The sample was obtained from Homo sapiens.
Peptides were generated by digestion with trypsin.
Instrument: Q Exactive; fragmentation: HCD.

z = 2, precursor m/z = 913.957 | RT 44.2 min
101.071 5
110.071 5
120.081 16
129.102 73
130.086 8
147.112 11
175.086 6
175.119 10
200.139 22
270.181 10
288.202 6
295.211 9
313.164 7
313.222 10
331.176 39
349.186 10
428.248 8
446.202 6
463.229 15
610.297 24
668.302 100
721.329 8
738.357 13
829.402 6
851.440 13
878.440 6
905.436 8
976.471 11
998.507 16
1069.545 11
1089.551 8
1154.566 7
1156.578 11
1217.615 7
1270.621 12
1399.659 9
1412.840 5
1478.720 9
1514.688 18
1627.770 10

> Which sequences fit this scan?
AKLDENSAFLQFNW(+15.99)K [strong]

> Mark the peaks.
101.071 imm(Q) | 120.081 imm(F) | 129.102 y1-H2O | 130.086 y1-NH3 | 147.112 y1 | 200.139 b2 | 295.211 b3-H2O | 313.222 b3 | 331.176 y2-H2O | 349.186 y2 | 428.248 b4 | 446.202 y3-NH3 | 463.229 y3 | 610.297 y4 | 721.329 y5-NH3 | 738.357 y5 | 829.402 b8 | 851.440 y6 | 878.440 y14²⁺ | 905.436 precursor-NH3²⁺ | 976.471 b9 | 998.507 y7 | 1069.545 y8 | 1089.551 b10 | 1156.578 y9 | 1217.615 b11 | 1270.621 y10 | 1399.659 y11 | 1478.720 b13 | 1514.688 y12 | 1627.770 y13

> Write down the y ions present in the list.
y1, y2, y3, y4, y5, y6, y7, y8, y9, y10, y11, y12, y13 and y14.